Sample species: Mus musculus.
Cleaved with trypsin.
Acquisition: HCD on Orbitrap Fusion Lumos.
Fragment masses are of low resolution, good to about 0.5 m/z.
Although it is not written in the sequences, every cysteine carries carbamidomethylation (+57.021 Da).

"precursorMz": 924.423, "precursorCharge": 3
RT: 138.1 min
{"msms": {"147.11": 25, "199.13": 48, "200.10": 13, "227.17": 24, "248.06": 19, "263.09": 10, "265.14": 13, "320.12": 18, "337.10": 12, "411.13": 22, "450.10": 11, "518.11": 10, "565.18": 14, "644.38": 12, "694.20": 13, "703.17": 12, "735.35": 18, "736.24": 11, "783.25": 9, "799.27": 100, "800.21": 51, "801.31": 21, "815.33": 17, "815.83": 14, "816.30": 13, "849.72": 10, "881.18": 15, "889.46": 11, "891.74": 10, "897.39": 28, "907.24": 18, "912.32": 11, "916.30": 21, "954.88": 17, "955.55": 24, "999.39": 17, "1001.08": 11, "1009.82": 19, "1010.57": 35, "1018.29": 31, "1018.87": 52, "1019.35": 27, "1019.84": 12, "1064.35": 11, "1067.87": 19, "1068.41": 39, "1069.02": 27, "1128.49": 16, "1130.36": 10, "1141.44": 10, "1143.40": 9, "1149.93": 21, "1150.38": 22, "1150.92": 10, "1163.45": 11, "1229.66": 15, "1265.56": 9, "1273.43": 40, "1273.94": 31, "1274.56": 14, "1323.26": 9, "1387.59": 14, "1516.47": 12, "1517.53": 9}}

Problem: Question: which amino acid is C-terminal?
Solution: Arginine, i.e. R.

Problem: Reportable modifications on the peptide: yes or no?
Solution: Yes, modified as follows: oxidation on M20.

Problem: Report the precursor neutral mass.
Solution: Applying (m/z − 1.00728) × 3 yields 2770.247 Da.

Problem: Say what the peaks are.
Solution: a(2) 199.13, b(2) 227.17, y(3) 450.10, y(4) 565.18, y(11)++ 694.20, y(6) 799.27, y(6) iso1 800.21, y(13)++ 815.33, y(14)++ 897.39, y(7) 912.32, y(15)++ 954.88, y(8) 999.39, y(16)++ 1018.87, y(17)++ 1068.41, y(9) 1128.49, y(18)++ 1149.93, y(19)++ 1229.66, y(20)++ 1273.43, y(11) 1387.59, y(12) 1516.47, y(12) iso1 1517.53

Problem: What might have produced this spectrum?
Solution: LLSCYVQDYLECVESLPHDM(+15.99)QR, 99%

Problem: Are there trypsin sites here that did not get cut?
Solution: Zero.

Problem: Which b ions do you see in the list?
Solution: b2.

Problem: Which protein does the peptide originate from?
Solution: Inhibitor of growth protein 2 (Ing2, Q9ESK4), residues 24 to 45.